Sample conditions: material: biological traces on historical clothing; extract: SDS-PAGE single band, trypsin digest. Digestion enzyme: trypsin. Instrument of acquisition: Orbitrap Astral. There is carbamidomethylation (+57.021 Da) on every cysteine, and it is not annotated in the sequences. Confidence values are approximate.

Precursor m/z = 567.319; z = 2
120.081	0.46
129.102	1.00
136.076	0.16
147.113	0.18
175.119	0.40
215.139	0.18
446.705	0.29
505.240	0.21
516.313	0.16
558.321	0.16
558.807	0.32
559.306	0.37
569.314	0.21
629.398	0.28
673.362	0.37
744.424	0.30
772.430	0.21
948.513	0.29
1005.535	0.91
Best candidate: KGGFDLVLER, 0.99
Monoisotopic mass: 1132.6241 Da; Cleavages seen: 6 of 9; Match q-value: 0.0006; Measured neutral mass: 1132.623 Da; Order not shown by the fragments: G3-F4, V7-E9
Annotated peaks: 120.081 F immonium; 175.119 y1; 505.240 b5; 516.313 y4; 558.807 p-NH3^2; 559.306 p-NH3^2+i; 629.398 y5; 744.424 y6; 948.513 y8; 1005.535 y9